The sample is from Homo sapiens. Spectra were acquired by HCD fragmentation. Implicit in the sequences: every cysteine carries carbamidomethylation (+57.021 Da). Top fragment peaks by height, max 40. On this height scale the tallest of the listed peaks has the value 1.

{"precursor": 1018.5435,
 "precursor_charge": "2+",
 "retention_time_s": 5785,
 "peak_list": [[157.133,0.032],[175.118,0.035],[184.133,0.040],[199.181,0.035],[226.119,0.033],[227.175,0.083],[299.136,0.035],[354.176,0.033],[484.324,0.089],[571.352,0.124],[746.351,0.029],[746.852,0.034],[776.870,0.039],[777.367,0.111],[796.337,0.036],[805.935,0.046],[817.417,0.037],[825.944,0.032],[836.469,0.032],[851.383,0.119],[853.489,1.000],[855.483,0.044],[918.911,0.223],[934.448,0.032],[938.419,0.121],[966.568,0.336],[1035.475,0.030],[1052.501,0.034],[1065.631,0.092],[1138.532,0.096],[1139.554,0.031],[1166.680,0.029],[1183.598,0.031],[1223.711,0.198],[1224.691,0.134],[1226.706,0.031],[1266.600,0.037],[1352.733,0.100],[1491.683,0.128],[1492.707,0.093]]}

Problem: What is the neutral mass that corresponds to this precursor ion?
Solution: 2035.072 Da = 2 × (m/z − 1.00728).

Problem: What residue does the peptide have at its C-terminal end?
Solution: The residue is arginine (R).

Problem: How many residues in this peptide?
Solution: It has 21 residues.

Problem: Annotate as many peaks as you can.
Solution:
ion	m/z
y1 +R	175.12
y4 +PVL	484.32
y5 +S	571.35
y8 +PGQ	853.49
y9 +L	966.57
y10 +V	1065.63
y11 +T	1166.68
y12 +G	1223.71
y13 +E	1352.73
y16++ +PSN	825.94
b13	1183.60
y8-NH3	836.47
y16-NH3++	817.42
b9-NH3	796.34
b12-H2O	1052.50
a2	157.13
internal PSN	299.14

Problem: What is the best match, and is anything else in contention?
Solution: ALSGGPSNEGTVLPGQSPVLR (almost certain)

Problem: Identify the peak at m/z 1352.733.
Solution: The m/z 1352.733 peak is y13, meaning the last 13 residues (EGTVLPGQSPVLR), charge 1+.

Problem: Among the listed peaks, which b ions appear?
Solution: b13.